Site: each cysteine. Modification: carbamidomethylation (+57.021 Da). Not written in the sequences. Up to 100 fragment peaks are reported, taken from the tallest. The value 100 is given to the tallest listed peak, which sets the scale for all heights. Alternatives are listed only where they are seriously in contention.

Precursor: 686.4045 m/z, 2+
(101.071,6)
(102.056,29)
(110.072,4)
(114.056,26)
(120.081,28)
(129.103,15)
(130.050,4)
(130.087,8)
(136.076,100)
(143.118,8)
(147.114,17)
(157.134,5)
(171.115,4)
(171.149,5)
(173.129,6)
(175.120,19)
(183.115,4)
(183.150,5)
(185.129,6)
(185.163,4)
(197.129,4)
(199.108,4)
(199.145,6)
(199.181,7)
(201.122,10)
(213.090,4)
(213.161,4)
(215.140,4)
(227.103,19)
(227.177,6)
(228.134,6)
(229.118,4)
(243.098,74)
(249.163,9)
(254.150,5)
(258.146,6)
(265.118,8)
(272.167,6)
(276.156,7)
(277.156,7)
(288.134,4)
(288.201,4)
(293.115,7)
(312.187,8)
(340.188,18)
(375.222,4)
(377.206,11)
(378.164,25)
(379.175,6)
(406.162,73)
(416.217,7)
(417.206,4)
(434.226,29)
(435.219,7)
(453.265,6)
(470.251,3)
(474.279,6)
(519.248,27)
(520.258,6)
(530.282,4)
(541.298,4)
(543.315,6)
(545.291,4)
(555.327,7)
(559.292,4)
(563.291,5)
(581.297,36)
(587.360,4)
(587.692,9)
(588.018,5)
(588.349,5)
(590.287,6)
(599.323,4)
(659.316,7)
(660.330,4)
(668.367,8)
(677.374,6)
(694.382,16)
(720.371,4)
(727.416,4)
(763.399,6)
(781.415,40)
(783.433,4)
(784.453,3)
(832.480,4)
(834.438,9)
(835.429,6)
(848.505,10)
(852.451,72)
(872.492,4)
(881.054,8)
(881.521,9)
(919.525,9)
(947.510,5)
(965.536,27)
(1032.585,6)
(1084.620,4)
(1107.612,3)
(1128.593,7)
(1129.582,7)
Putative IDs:
1. [+27.9949]-TPIIAGGLFVIDK (confidence 35%)
2. something unlisted (confidence 65%)
Observed mass: 1370.794 Da
Fragment matches:
147.11  y1
375.22  y3
848.51  y8
919.53  y9
130.05  b1
227.10  b2
340.19  b3
453.27  b4
129.10  y1-H2O
130.09  y1-NH3
102.06  a1
199.11  a2
312.19  a3
120.08  imm. F

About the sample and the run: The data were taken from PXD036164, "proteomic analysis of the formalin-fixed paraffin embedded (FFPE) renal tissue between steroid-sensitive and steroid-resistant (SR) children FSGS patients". Taxon: Homo sapiens. Conditions of this sample: material: kidney biopsy, formalin-fixed paraffin-embedded; clinical group: focal segmental glomerulosclerosis (children). The proteins underwent trypsin digestion. Spectra were recorded on Q Exactive HF using HCD fragmentation.